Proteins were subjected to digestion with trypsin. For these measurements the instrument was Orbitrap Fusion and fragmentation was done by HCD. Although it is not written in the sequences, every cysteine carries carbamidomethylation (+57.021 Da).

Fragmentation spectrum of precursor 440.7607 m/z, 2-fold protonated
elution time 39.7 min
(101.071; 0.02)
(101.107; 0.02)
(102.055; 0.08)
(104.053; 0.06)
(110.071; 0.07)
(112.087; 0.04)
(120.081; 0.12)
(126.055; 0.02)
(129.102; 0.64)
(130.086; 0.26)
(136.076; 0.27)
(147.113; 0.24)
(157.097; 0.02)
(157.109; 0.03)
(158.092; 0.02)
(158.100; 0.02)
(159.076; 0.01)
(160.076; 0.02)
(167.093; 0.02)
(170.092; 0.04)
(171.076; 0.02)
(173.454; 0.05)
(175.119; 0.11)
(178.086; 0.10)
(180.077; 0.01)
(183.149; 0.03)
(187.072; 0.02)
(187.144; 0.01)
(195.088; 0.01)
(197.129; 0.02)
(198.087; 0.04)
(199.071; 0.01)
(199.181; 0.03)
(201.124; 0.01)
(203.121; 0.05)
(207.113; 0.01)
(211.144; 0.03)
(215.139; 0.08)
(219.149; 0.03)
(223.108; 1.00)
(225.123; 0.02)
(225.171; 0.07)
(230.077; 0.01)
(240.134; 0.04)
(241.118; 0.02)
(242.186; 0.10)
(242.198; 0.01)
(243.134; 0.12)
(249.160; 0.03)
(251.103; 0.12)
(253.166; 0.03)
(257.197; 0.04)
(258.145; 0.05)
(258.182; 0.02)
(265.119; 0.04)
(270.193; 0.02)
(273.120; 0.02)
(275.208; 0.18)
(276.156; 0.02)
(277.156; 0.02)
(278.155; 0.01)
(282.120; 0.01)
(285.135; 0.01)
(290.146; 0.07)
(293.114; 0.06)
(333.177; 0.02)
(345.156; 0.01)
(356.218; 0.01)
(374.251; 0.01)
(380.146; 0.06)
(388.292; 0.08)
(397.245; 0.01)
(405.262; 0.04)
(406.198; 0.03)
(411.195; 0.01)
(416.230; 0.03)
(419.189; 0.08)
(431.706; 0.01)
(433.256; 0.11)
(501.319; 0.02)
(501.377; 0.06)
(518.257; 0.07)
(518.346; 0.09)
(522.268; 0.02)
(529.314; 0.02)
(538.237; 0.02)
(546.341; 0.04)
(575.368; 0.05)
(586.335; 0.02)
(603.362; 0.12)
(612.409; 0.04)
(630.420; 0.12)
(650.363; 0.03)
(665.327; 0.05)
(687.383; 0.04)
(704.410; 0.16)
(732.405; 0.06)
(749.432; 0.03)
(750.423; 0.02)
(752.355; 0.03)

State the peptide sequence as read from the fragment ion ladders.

With a charge of 2+, the precursor at m/z 440.7607 amounts to 879.507 Da as a neutral molecule.

Series: y; read from: C-terminus; start: water plus a proton (19.018):
y1 147.113: +128.095 = K
y2 275.208: +128.095 = K
y3 388.292: +113.084 = L/I
y4 501.377: +113.085 = L/I
y5 630.420: +129.043 = E
Spacing between the final y ion and MH+: 250.09 = maybe S + Y; order not shown

b ions in order from the N-terminus, measured from a proton (1.007):
b2 251.103: +250.096 = maybe S + Y; order not shown
b3 380.146: +129.043 = E

Together the steps give {250.096}ELLKK, with each open stretch written as its mass. L = Leu or Ile.

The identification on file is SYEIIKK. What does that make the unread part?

SY accounts for the 250.096 gap (calc. 250.095).
The whole peptide comes to 879.507 Da, against 879.507 measured.

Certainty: 99%
Matched peaks:
- a2, 223.108
- y1-H2O, 129.102
- imm(Y), 136.076
- y1-NH3, 130.086
- y1, 147.113
- y2, 275.208
- b2, 251.103
- y5, 630.420
- y3, 388.292
- imm(E), 102.055
- y4, 501.377
- b3, 380.146
- y5-H2O, 612.409
- y2-H2O, 257.197
- internal YEI, 406.198
- y2-NH3, 258.182
- imm(K), 101.107
- y6 2+, 397.245
- internal EII, 356.218
Likely interfering peptide: RIYLGEK, 2+, precursor 439.76. Ions: b2 270.193, y2 276.156, y3 333.177, b3 433.256, b4 546.341, b5 603.362, b6 732.405